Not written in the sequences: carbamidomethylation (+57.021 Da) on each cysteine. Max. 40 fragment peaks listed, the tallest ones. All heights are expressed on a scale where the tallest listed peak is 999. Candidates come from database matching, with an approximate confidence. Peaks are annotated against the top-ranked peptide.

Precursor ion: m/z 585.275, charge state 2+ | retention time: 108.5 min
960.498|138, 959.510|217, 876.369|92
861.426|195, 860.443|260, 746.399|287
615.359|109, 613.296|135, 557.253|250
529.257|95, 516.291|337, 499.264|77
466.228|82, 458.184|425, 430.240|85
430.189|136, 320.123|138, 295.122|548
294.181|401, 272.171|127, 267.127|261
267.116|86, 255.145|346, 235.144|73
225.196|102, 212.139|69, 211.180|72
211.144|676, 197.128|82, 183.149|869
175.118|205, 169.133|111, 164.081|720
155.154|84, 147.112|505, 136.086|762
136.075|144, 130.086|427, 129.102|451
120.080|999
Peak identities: 147.112 y1 | 294.181 y2 | 466.228 y4 | 613.296 y5 | 164.081 b1 | 295.122 b2 | 458.184 b3 | 557.253 b4 | 876.369 b7 | 129.102 y1-H2O | 130.086 y1-NH3 | 136.086 a1 | 267.127 a2 | 430.189 a3 | 529.257 a4 | 320.123 int(FGD) | 120.080 Imm-F | 136.075 Imm-Y
Assignment: [Delta:H(2)C(2)]-HMYVFGDFK (confidence 90%)
Calculated monoisotopic mass: 1168.5376 Da; Bond coverage: 7 of 8; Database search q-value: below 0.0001; Protein match: Endoplasmic reticulum resident protein 44 (ERP44, Q9BS26); Position in protein: 328-336; Residues the ladder does not order: G6-D7

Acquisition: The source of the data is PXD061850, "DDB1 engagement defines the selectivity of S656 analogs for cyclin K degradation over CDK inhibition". The sample material stems from Homo sapiens. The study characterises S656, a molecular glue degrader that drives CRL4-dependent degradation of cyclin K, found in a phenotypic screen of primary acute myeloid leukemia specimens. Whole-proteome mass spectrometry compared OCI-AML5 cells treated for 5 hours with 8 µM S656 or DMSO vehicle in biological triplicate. Sample details: strain: OCI-AML5; material: cells. Proteins were proteolysed with trypsin. Acquisition: HCD on Q Exactive HF.